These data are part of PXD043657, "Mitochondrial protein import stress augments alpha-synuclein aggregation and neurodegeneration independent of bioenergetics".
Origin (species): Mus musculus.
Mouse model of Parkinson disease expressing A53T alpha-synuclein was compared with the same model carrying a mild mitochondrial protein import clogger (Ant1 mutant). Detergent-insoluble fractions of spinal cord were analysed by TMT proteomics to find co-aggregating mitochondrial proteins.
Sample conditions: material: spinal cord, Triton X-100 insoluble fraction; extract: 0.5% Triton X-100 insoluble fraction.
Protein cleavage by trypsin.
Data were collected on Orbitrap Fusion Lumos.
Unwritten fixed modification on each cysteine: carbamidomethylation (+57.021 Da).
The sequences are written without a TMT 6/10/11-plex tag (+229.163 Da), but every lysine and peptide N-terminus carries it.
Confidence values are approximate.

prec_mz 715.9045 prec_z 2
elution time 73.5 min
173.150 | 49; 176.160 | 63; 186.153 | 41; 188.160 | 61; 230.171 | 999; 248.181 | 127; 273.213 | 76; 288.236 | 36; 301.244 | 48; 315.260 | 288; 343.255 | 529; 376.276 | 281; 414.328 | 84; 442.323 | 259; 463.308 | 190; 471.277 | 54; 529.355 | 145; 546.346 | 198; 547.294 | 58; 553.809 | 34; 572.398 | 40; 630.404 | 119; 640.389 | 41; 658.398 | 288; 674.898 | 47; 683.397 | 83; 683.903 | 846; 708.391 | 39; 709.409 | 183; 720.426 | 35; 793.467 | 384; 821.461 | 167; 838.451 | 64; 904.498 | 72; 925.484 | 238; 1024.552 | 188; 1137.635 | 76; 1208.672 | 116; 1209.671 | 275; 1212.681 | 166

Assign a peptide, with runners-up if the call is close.
LVSEYM[+15.9949]SK (confidence 99%)

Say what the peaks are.
tag ion (230.171), a1+ (315.260), b1+ (343.255), y1+ (376.276), a2+ (414.328), b2+ (442.323), y2+ (463.308), b3+ (529.355), y3-CH4SO+ (546.346), a4+ (630.404), b4-H2O+ (640.389), b4+ (658.398), p-CH4SO++ (683.903), y4-CH4SO+ (709.409), a5+ (793.467), b5+ (821.461), y5-CH4SO+ (838.451), b6-CH4SO+ (904.498), y6-CH4SO+ (925.484), y7-CH4SO+ (1024.552)